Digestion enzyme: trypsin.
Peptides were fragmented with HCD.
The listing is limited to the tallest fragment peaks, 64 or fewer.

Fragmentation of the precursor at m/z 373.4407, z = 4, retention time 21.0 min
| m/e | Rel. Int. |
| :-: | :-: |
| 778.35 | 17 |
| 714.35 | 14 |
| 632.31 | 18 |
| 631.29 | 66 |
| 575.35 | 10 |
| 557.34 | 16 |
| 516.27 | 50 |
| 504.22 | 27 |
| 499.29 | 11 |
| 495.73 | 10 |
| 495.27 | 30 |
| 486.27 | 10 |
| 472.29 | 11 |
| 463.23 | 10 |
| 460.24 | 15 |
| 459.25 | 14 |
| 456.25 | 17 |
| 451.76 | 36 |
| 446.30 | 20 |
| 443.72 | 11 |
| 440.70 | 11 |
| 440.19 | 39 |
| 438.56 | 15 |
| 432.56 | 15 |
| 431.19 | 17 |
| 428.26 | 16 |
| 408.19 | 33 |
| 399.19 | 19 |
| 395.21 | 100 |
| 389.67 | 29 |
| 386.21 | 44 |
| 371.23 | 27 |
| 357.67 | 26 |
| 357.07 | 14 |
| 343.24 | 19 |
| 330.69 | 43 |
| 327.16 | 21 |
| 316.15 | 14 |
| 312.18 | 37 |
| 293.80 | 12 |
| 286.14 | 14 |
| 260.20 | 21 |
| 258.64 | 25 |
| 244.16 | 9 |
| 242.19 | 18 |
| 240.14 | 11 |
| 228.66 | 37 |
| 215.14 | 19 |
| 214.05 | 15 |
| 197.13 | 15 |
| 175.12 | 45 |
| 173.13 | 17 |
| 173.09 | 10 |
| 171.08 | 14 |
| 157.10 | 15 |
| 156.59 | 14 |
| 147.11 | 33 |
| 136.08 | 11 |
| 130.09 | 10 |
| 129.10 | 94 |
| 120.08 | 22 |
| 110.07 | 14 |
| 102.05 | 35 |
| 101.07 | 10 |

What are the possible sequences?
LKELGATM[Oxidation]DGFHR
Estimated confidence: 0.99

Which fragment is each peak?
imm. E = 102.05; imm. H = 110.07; imm. F = 120.08; y2++ = 156.59; y1 = 175.12; b2 = 242.19; y4++ = 258.64; y7+++ = 293.80; y2 = 312.18; y5++ = 316.15; a3 = 343.24; y6-CH4SO++ = 357.67; b3 = 371.23; y6++ = 389.67; y7-CH4SO++ = 408.19; y7-H2O++ = 431.19; y7++ = 440.19; y3 = 459.25; y9++ = 504.22; y4 = 516.27; y5 = 631.29

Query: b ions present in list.
b2 and b3.